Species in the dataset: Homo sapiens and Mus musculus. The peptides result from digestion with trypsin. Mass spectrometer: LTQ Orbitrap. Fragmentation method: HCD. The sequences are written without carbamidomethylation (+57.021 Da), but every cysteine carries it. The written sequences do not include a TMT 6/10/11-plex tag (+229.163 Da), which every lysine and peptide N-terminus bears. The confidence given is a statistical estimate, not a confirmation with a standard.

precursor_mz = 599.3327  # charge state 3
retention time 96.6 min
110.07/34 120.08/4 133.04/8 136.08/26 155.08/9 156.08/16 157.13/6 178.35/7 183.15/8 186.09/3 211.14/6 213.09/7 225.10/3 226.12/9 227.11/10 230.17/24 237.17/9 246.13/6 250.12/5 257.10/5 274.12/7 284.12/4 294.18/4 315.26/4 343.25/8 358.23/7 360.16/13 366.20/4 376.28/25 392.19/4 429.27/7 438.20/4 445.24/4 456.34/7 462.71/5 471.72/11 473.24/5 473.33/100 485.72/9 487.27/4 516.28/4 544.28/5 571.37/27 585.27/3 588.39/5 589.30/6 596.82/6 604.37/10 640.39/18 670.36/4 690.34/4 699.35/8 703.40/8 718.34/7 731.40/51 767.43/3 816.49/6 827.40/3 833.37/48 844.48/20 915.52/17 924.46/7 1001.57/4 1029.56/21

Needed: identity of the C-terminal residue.
Lysine (K).

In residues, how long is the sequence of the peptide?
11 residues long.

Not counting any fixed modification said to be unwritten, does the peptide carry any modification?
No, none.

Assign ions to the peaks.
133.04: imm. C(cam); 136.08: imm. Y; 186.09: internal AN; 230.17: cleaved tag; 237.17: y2^2+; 246.13: internal CL-28; 274.12: internal CL; 315.26: a1; 343.25: b1; 376.28: y1; 456.34: b2; 473.33: y2; 571.37: b3; 604.37: y3; 703.40: a4; 731.40: b4; 767.43: y4; 816.49: a5; 844.48: b5; 915.52: b6; 1001.57: a7; 1029.56: b7

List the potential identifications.
ILDCLANYMPK 99%